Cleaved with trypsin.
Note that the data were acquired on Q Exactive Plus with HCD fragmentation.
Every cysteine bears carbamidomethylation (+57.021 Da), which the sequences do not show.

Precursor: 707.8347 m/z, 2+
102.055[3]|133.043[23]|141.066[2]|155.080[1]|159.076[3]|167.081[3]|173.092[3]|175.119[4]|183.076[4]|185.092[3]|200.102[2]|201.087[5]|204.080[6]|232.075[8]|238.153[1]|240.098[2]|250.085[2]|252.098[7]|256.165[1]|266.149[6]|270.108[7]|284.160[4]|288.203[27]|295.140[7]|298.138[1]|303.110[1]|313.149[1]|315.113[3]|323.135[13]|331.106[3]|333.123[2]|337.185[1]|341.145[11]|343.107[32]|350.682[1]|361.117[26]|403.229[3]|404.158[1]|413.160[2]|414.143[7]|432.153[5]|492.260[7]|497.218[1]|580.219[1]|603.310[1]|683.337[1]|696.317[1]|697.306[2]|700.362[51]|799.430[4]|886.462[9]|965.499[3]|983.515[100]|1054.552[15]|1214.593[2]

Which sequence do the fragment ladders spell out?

The precursor, m/z 707.8347 with charge state 2+, has neutral mass 1413.655 Da.

y series, read from the C-terminus, beginning at water plus a proton (19.018):
y1 175.119: +156.101 = R
y2 288.203: +113.084 = L/I
y3 403.229: +115.026 = D
y5 603.310: +200.081 = a mass that would fit A + E
y6 700.362: +97.052 = P
y7 799.430: +99.068 = V
y8 886.462: +87.032 = S
y9 983.515: +97.053 = P
y10 1054.552: +71.037 = A
y11 1214.593: +160.041 = C(+57.02)
Gap between the last y ion and the whole peptide (MH+): 200.07 = a mass that would fit A + E

The b ladder begins at 1.007 (a proton) and is read from the N-terminus:
b2 201.087: +200.080 = a mass that would fit A + E
b3 361.117: +160.030 = C(+57.02)
b4 432.153: +71.036 = A

Putting the steps together: [200.080 Da]CAPSVP[200.081 Da]DLR. This is not a full sequence. Leu and Ile weigh the same, so both are written L.

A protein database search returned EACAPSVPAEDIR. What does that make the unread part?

200.080 Da is EA, whose residues add up to 200.080.
200.081 Da is AE, whose residues add up to 200.080.
Total: 1413.656 Da calculated, 1413.655 Da from the precursor.

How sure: 99%
Annotated peaks:
983.515: y9
700.362: y6
343.107: b3-H2O
288.203: y2
361.117: b3
133.043: immonium C(cam)
1054.552: y10
886.462: y8
232.075: internal-AC
414.143: b4-H2O
492.260: y9++
204.080: internal-AC-CO
266.149: internal-PSV-H2O
201.087: b2
432.153: b4
799.430: y7
183.076: b2-H2O
284.160: internal-PSV
175.119: y1
102.055: a1
173.092: a2
167.081: internal-PS-H2O
403.229: y3
185.092: internal-PS
965.499: y9-H2O
333.123: a3
1214.593: y11
404.158: a4
303.110: internal-ACA
683.337: y6-NH3
350.682: y6++
298.138: internal-PAE
603.310: y5